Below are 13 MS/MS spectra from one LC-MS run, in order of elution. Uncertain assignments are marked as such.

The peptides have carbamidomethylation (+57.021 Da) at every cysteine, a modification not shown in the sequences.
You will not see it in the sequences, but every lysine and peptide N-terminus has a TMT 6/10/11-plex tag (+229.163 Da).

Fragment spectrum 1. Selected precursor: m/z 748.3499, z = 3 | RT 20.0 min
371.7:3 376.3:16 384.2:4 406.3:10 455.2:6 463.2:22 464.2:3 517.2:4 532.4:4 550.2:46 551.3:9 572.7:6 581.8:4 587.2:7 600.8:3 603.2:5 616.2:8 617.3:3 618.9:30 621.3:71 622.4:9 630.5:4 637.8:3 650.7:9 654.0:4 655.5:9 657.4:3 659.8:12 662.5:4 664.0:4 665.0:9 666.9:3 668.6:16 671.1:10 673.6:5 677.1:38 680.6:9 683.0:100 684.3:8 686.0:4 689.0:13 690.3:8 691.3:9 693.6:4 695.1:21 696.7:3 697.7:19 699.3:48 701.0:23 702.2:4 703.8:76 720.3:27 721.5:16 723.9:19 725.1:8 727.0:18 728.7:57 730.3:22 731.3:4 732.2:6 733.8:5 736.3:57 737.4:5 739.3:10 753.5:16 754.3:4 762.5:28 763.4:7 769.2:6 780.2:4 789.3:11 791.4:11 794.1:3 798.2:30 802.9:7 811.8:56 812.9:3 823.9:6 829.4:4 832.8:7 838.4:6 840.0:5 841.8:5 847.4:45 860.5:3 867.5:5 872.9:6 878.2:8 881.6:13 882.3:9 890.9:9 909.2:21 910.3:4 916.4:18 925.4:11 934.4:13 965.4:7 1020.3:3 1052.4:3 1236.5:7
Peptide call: TS(+79.97)RDAS(+79.97)PSSSSAVASSK
How sure: 0.75
Competing matches: T(+79.97)SRDAS(+79.97)PSSSSAVASSK [0.15]
The peaks do not settle the modification site.
Peak assignments for the first candidate: 371.7 is b5-98^2; 376.3 is y1; 455.2 is b6-98^2; 463.2 is y2; 464.2 is y2 iso1; 550.2 is y3; 551.3 is y3 iso1; 618.9 is y11^2; 621.3 is y4; 622.4 is y4 iso1; 683.0 is b10^2; 689.0 is y13-98^2; 720.3 is y5; 721.5 is y5 iso1; 727.0 is b11^2; 762.5 is b12^2 or b13-98^2; 769.2 is b4; 791.4 is y6; 798.2 is b14-98^2; 811.8 is b13^2; 841.8 is b15-98^2; 847.4 is b14^2; 860.5 is y7-18; 882.3 is b15-17^2 or b15-18^2; 890.9 is b15^2; 925.4 is b16-18^2; 934.4 is b16^2; 965.4 is y8; 1236.5 is y11

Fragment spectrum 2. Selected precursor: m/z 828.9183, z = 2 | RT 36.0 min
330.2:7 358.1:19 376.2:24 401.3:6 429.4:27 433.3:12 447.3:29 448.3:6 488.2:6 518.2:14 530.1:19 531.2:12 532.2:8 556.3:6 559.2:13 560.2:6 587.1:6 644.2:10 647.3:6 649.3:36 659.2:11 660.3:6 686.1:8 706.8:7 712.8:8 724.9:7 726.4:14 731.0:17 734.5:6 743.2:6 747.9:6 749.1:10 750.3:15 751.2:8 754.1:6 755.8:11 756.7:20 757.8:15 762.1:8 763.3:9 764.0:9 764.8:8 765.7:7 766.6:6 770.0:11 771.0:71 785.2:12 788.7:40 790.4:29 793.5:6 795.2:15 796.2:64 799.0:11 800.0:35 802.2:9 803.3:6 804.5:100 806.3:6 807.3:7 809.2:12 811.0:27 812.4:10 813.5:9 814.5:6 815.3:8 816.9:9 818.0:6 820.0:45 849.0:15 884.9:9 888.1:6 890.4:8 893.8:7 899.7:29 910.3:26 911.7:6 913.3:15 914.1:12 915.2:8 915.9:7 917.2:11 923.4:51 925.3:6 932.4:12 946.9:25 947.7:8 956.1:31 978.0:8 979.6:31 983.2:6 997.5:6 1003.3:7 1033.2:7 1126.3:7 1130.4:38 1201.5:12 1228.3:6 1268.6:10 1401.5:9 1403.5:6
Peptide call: QAPSIS(+79.97)DSEGK
How sure: 0.65
Competing matches: QAPS(+79.97)ISDSEGK [0.15]; QAPSISDS(+79.97)EGK [0.15]
The peaks do not settle the modification site.
Peak assignments for the first candidate: 330.2 is a1; 358.1 is b1; 376.2 is y1; 401.3 is a2; 429.4 is b2; 433.3 is y2; 649.3 is y4; 726.4 is b5; 820.0 is precursor-18^2; 910.3 is b7-98; 913.3 is y6-18; 997.5 is b8-98; 1126.3 is b9-98; 1130.4 is y9-98; 1201.5 is y10-98

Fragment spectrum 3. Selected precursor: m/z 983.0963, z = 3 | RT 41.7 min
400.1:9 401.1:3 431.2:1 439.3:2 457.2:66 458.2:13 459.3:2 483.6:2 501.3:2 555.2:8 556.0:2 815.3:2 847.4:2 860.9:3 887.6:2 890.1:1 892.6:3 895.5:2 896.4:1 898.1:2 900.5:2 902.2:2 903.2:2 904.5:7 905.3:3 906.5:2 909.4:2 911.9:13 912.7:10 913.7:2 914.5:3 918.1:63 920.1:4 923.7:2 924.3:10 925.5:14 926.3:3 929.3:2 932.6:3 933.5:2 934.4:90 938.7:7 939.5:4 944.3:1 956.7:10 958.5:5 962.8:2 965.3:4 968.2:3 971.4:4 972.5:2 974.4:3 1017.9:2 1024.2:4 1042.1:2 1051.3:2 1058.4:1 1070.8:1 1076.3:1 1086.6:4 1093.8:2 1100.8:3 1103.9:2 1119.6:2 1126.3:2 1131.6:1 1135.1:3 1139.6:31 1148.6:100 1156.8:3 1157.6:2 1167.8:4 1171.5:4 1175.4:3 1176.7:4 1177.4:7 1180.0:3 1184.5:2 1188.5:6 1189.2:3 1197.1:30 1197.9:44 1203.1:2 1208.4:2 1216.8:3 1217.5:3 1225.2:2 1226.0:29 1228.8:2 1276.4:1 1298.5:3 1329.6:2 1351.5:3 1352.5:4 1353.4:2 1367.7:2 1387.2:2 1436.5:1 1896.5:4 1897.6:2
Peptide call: SGT(+79.97)PPRPGS(+79.97)VTNMQADECTATPQR
How sure: 0.25
Competing matches: SGT(+79.97)PPRPGSVT(+79.97)NMQADECTATPQR [0.20]; SGT(+79.97)PPRPGSVTNMQADECT(+79.97)ATPQR [0.20]; S(+79.97)GTPPRPGSVTNMQADECT(+79.97)ATPQR [0.10]
The peaks do not settle the modification site.
Peak assignments for the first candidate: 400.1 is y3; 401.1 is y3 iso1; 457.2 is b3-98; 458.2 is b3-98 iso1; 501.3 is y4; 555.2 is b3; 556.0 is b3 iso1; 904.5 is b7-98; 924.3 is y17-98^2; 1139.6 is b19-98^2; 1148.6 is y20^2 or y10; 1197.1 is y21^2; 1208.4 is b9-18; 1226.0 is b21-98^2; 1387.2 is b23^2

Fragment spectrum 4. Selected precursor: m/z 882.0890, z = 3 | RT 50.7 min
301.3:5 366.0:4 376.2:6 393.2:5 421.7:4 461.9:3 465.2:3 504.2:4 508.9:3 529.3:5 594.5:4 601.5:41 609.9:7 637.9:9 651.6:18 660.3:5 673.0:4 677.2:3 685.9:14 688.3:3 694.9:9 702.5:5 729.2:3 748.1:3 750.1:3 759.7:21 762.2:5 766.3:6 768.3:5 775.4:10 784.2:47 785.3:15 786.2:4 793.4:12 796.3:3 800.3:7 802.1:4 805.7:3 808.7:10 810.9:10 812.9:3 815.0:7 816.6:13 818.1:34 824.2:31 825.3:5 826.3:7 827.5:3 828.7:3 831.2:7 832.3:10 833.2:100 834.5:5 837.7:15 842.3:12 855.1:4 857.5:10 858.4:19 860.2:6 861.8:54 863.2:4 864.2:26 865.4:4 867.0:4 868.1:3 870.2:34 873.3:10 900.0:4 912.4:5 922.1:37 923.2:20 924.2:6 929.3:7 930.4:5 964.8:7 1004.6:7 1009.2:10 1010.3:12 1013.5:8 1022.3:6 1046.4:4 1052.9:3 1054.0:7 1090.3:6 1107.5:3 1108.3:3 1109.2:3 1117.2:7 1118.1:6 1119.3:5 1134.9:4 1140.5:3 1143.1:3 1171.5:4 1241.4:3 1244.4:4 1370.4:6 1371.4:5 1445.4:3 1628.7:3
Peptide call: LSVSS(+79.97)NDTQESGNSSGPSPGAK
How sure: 0.35
Competing matches: LSVSSNDT(+79.97)QESGNSSGPSPGAK [0.30]; LSVS(+79.97)SNDTQESGNSSGPSPGAK [0.25]
The peaks do not settle the modification site.
Peak assignments for the first candidate: 376.2 is y1; 504.2 is y3; 529.3 is b3; 601.5 is y4; 637.9 is y12^2; 685.9 is b10^2; 688.3 is y5; 702.5 is y13^2; 816.6 is y15^2; 842.3 is y7; 858.4 is b14^2; 912.4 is y8-17; 929.3 is y8; 1134.9 is b21^2; 1241.4 is b9; 1370.4 is b10; 1371.4 is b10 iso1; 1628.7 is b13

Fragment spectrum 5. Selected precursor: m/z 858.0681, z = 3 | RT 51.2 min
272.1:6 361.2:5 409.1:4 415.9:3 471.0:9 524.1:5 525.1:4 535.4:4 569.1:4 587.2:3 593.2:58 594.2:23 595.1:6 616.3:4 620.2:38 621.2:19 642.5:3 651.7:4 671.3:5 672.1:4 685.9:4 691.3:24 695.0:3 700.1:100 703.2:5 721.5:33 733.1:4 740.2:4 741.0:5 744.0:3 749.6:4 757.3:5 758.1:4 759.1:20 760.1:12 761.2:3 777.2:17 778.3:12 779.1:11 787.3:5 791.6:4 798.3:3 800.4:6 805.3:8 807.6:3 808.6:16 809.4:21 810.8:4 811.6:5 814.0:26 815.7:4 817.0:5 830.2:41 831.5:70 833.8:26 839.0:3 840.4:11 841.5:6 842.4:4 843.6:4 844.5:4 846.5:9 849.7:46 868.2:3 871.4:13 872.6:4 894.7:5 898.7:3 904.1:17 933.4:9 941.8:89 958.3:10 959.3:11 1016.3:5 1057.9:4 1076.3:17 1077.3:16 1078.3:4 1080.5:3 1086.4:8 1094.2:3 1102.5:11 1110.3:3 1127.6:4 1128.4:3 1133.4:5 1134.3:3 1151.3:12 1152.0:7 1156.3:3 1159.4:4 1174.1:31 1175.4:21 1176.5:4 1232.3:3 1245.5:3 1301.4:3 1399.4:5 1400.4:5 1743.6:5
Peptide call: MYS(+79.97)PSPSDGPASQQPLPNHPR
How sure: 0.90
Competing matches: MYSPS(+79.97)PSDGPASQQPLPNHPR [0.10]
The peaks do not settle the modification site.
Peak assignments for the first candidate: 272.1 is y2; 361.2 is b1; 409.1 is y3; 524.1 is b2; 587.2 is y10^2; 593.2 is b3-98; 594.2 is b3-98 iso1; 620.2 is y5; 621.2 is y5 iso1; 671.3 is y12^2; 700.1 is b11^2 or y13^2; 757.3 is y14^2; 759.1 is b13-98^2; 777.2 is b5-98; 830.2 is y7; 840.4 is y16-18^2; 849.7 is y16^2; 871.4 is b15-98^2; 941.8 is y18^2; 958.3 is y8; 1076.3 is b8-98; 1086.4 is y9; 1102.5 is b19-98^2; 1133.4 is b9-98; 1134.3 is b9-98 iso1; 1151.3 is b19^2; 1174.1 is b8; 1301.4 is b11-98; 1399.4 is b11; 1400.4 is b11 iso1

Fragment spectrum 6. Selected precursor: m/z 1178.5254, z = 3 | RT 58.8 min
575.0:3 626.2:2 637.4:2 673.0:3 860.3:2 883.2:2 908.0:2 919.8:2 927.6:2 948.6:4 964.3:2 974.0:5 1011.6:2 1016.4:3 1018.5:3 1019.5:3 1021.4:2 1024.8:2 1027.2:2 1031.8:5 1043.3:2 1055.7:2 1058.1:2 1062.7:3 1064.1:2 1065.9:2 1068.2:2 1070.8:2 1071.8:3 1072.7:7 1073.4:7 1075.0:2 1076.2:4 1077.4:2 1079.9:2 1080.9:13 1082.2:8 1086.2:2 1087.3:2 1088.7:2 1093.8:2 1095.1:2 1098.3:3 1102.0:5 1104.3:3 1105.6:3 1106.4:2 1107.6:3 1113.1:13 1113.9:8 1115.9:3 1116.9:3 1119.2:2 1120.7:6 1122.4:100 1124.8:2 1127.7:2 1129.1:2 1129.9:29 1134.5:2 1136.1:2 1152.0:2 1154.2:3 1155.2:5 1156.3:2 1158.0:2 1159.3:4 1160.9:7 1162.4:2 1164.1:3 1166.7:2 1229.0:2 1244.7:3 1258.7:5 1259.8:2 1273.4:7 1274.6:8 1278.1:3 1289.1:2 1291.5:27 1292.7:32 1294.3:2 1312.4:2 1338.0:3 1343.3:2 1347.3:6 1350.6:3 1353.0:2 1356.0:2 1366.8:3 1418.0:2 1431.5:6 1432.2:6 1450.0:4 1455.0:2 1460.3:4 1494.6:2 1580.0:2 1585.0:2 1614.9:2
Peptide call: ANSIGSTSASSVPNTDDEDS(+79.97)DYQQESYK
How sure: 0.40
Competing matches: ANSIGSTSASSVPNT(+79.97)DDEDSDYQQESYK [0.30]; ANSIGSTSASSVPNTDDEDSDY(+79.97)QQESYK [0.15]
The peaks do not settle the modification site.
Peak assignments for the first candidate: 1016.4 is y14^2; 1018.5 is b9; 1019.5 is b9 iso1; 1105.6 is b10; 1106.4 is b10 iso1; 1113.1 is y16-18^2; 1122.4 is y16^2 or y17-98^2; 1258.7 is y19^2; 1274.6 is b12-17; 1291.5 is b12; 1294.3 is y20^2

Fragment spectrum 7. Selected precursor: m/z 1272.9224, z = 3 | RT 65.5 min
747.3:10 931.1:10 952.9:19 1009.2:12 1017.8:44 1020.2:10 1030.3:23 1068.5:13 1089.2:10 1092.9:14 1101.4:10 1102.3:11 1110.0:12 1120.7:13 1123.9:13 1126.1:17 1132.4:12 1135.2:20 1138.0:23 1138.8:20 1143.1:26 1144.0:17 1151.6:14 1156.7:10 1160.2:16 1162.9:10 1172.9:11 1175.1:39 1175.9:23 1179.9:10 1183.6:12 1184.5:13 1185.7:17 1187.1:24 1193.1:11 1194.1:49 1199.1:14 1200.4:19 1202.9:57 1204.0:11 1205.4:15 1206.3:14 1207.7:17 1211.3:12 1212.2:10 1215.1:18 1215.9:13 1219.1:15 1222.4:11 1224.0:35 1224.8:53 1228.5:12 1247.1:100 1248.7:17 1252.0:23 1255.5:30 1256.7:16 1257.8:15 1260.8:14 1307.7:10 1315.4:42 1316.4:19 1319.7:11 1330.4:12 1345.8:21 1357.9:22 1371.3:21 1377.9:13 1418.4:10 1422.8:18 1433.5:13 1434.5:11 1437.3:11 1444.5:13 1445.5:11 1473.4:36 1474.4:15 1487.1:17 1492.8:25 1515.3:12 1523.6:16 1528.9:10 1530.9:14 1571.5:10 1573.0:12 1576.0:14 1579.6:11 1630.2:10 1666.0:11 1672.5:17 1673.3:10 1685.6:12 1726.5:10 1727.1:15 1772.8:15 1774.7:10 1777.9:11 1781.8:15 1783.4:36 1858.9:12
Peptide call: EEGEQEVAVDEGS(+79.97)DENKVEAEEEGAENK
How sure: 0.99
Peak assignments: 747.3 is y5; 1017.8 is y14^2; 1030.3 is b7; 1101.4 is b8; 1187.1 is y17^2; 1200.4 is b9; 1202.9 is y18-98^2; 1205.4 is y9; 1206.3 is y9 iso1; 1315.4 is b10; 1316.4 is b10 iso1; 1433.5 is y11; 1434.5 is y11 iso1; 1444.5 is b11; 1445.5 is b11 iso1; 1772.8 is y12-18; 1783.4 is b14

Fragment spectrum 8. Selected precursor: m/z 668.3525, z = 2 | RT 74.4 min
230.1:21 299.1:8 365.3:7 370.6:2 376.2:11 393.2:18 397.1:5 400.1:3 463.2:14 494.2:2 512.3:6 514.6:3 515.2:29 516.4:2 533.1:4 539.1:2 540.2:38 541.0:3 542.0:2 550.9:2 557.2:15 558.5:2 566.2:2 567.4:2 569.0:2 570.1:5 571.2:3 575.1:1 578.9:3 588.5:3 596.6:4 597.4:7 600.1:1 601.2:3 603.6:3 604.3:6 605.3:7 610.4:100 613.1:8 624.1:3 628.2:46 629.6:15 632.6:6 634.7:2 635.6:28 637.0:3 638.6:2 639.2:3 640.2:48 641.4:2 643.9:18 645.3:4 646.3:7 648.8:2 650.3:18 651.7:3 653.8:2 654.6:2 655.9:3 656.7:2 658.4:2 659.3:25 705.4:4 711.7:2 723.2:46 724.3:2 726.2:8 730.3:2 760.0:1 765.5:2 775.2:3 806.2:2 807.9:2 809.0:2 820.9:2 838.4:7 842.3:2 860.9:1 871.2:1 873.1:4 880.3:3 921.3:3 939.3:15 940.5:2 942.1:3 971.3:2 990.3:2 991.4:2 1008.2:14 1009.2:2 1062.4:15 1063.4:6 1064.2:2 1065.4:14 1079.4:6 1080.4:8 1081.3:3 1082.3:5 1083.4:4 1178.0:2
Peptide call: S(+79.97)TDIFSK
How sure: 0.98
Peak assignments: 376.2 is y1; 397.1 is b1; 400.1 is b2-98; 463.2 is y2; 515.2 is b3-98; 516.4 is b3-98 iso1; 610.4 is y3; 613.1 is b3; 628.2 is b4-98; 659.3 is precursor-18^2; 705.4 is y4-18; 723.2 is y4; 724.3 is y4 iso1; 726.2 is b4; 775.2 is b5-98; 838.4 is y5; 939.3 is y6; 940.5 is y6 iso1

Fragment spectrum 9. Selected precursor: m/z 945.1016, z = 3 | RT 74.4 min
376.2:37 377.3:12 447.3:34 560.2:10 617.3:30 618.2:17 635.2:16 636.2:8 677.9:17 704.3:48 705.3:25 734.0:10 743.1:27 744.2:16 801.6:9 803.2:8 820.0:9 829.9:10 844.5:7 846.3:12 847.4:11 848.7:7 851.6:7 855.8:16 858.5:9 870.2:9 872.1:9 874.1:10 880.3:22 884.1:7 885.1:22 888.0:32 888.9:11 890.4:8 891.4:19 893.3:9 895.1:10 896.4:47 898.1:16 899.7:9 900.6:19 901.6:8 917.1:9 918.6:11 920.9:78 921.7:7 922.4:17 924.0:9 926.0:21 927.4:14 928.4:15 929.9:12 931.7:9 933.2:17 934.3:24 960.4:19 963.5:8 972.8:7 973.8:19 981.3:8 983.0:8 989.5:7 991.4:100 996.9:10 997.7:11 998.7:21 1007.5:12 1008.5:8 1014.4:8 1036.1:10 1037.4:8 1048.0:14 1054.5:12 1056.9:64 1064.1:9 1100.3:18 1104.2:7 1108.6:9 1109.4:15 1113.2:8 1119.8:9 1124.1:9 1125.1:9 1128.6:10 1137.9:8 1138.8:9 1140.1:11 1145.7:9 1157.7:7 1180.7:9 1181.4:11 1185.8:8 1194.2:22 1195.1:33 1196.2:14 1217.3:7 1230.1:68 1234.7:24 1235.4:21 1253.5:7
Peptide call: SEDS(+79.97)IGPEAGCEEEGSSVSGLAK
How sure: 0.45
Competing matches: S(+79.97)EDSIGPEAGCEEEGSSVSGLAK [0.20]; SEDSIGPEAGCEEEGS(+79.97)SVSGLAK [0.20]; SEDSIGPEAGCEEEGSS(+79.97)VSGLAK [0.10]
The peaks do not settle the modification site.
Peak assignments for the first candidate: 376.2 is y1; 377.3 is y1 iso1; 447.3 is y2; 560.2 is y3; 617.3 is y4; 704.3 is y5; 705.3 is y5 iso1; 803.2 is y6; 820.0 is y14^2; 851.6 is b14-98^2; 890.4 is y7; 963.5 is b16-18^2; 996.9 is y18^2; 1180.7 is b22-98^2

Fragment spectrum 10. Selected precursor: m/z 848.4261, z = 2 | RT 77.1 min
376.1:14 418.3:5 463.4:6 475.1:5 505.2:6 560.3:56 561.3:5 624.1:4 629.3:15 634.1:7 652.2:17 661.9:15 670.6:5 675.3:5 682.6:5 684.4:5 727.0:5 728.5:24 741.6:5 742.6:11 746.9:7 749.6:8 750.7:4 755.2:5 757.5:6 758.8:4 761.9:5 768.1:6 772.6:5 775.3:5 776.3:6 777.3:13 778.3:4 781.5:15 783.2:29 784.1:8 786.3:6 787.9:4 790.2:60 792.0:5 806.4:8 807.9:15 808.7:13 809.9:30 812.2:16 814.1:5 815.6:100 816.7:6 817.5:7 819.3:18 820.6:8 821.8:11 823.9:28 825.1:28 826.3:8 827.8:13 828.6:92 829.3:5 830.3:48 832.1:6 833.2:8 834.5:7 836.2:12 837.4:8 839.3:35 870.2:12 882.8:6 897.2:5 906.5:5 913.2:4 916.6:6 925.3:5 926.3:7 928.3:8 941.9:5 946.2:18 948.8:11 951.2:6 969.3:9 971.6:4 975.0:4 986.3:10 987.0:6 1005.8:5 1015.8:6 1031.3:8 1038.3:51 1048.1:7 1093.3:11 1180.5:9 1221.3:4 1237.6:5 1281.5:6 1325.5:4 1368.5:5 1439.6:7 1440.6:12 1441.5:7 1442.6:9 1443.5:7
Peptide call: STSFMSVS(+79.97)PSK
How sure: 0.99
Peak assignments: 376.1 is y1; 418.3 is b2; 505.2 is b3; 560.3 is y3; 561.3 is y3 iso1; 629.3 is y4-98; 634.1 is b4-18; 652.2 is b4; 728.5 is y5-98; 755.2 is a5; 783.2 is b5; 784.1 is b5 iso1; 839.3 is precursor-18^2; 870.2 is b6; 969.3 is b7; 1038.3 is b8-98; 1093.3 is y8-98; 1180.5 is y9-98; 1281.5 is y10-98

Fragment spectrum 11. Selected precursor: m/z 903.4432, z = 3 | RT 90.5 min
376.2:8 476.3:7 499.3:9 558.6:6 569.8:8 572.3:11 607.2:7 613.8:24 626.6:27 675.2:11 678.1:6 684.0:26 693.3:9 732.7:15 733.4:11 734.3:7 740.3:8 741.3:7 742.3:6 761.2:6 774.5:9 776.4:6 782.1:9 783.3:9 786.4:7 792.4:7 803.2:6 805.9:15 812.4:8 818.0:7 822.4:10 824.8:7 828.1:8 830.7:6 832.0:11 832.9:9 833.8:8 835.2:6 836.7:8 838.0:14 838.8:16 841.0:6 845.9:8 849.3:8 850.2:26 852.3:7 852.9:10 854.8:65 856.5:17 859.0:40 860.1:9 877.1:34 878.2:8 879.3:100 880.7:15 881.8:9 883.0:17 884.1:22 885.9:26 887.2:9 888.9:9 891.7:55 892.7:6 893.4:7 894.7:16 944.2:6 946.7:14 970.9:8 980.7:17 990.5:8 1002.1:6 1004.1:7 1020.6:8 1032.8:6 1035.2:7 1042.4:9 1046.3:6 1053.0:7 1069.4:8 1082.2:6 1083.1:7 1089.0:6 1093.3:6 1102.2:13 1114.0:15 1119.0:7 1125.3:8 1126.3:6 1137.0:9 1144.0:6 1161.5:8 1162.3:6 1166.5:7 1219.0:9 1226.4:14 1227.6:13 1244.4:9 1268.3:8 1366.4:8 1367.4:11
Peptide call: VLGLQACATTPGS(+79.97)PSHFSQTSPR
How sure: 0.75
Competing matches: VLGLQACATTPGSPS(+79.97)HFSQTSPR [0.15]
The peaks do not settle the modification site.
Peak assignments for the first candidate: 499.3 is b3; 572.3 is y10^2 or b9^2; 732.7 is y13^2; 740.3 is b5; 774.5 is b13-18^2 or y14-18^2; 822.4 is y7; 832.0 is b14^2; 1125.3 is b19^2 or y21-18^2; 1219.0 is b21^2 or b22-98^2; 1367.4 is y12

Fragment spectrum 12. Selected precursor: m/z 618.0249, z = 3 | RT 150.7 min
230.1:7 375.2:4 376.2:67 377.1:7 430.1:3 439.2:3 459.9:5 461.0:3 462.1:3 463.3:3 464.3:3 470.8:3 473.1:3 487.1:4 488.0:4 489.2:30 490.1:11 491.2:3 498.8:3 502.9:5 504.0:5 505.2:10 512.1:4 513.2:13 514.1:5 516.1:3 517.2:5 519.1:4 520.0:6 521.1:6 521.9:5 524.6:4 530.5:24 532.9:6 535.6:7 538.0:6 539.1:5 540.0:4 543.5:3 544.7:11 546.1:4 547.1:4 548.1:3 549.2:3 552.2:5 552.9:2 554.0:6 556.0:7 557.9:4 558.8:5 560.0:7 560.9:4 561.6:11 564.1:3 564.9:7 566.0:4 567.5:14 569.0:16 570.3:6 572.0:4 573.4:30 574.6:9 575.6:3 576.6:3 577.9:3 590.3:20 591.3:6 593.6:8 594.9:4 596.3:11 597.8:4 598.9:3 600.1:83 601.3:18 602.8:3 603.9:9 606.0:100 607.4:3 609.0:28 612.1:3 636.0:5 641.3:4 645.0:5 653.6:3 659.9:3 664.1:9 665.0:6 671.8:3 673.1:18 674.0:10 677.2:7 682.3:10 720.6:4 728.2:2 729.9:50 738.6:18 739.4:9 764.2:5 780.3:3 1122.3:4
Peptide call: LGLPTS(+79.97)PLSSTLK
How sure: 0.90
Competing matches: LGLPT(+79.97)SPLSSTLK [0.10]
The peaks do not settle the modification site.
Peak assignments for the first candidate: 376.2 is y1; 377.1 is y1 iso1; 489.2 is y2; 490.1 is y2 iso1; 513.2 is b3; 514.1 is b3 iso1; 544.7 is b8^2; 590.3 is y3; 591.3 is y3 iso1; 682.3 is b11^2; 729.9 is b12-18^2; 738.6 is b12^2

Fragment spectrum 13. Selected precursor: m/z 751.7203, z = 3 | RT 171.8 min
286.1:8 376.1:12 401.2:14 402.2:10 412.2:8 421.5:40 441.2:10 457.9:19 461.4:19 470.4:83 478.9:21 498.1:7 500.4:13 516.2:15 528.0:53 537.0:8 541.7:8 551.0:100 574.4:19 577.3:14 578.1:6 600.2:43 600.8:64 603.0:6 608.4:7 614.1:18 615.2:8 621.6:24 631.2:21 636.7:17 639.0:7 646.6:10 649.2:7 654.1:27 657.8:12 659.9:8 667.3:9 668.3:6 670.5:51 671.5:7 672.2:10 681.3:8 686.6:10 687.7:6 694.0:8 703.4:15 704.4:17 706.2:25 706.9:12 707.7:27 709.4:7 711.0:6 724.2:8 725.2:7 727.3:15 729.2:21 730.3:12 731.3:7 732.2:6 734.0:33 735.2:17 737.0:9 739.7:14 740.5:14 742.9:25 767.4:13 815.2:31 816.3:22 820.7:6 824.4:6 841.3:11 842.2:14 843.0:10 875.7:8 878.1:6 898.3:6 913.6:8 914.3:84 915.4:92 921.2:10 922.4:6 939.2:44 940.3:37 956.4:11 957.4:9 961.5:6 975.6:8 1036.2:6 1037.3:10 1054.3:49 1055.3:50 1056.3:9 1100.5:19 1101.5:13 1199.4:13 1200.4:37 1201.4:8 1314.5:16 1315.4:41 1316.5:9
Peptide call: EEDLVVWVDPLDGT(+79.97)K
How sure: 0.99
Peak assignments: 376.1 is y1; 421.5 is y5^2 or y6-98^2; 470.4 is y6^2; 516.2 is y3-98; 528.0 is y7^2; 551.0 is b7^2; 577.3 is y8^2; 600.8 is b8^2; 603.0 is b3; 614.1 is y3; 615.2 is y3 iso1; 631.2 is y4-98; 657.8 is b9^2; 670.5 is y9^2; 706.2 is b10^2; 729.2 is y4; 730.3 is y4 iso1; 815.2 is b5; 824.4 is y5-18; 841.3 is y6-98; 842.2 is y5; 914.3 is b6; 921.2 is y6-18; 939.2 is y6; 956.4 is y7-98; 1054.3 is y7; 1100.5 is b7; 1101.5 is b7 iso1; 1199.4 is b8; 1314.5 is b9

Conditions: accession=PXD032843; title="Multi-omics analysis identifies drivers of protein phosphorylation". In terms of species, the sample is from Mus musculus. Recorded for this sample: strain: Collaborative Cross strains (mixed in multiplex); material: liver; treatment: fasted 6 hours; extract: Fe-NTA phosphopeptide enrichment; multiplexed samples: male and female mice of 58 Collaborative Cross strains plus pooled reference. Peptides were generated by digestion with trypsin. The peptide ions were fragmented by CID. Fragment m/z values are accurate only to about 0.5.